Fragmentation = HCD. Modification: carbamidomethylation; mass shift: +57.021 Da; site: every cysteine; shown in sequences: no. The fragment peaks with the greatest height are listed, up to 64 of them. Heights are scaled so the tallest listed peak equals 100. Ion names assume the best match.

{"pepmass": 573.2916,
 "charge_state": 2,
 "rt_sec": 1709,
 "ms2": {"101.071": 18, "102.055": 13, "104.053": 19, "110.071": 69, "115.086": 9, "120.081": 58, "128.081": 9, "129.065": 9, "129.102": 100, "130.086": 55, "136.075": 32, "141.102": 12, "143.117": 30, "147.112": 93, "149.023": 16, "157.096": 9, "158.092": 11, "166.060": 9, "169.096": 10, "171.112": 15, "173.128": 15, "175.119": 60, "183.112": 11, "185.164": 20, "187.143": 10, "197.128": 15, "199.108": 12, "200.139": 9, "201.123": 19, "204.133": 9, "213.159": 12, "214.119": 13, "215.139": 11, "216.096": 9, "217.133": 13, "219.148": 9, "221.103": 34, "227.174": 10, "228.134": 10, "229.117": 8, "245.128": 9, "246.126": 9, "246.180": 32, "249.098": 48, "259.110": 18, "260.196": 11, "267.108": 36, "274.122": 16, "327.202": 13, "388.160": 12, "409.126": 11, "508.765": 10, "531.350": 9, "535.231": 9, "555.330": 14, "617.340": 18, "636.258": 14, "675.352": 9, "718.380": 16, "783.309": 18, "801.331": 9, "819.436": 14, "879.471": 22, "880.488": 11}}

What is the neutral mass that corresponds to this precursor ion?
1144.569 Da, the result of (m/z minus 1.00728) times 2.

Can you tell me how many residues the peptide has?
The peptide has 9 residues.

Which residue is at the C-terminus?
The residue is lysine (K).

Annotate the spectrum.
147.112: y1 | 246.180: y2 | 879.471: y7 | 508.765: y8++ | 267.108: b2 | 801.331: b6 | 129.102: y1-H2O | 130.086: y1-NH3 | 249.098: b2-H2O | 409.126: b3-H2O | 636.258: b5-H2O | 102.055: a1 | 535.231: int(CLNF) | 110.071: imm. H | 120.081: imm. F

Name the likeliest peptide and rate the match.
  EHCLNFVVK [0.99]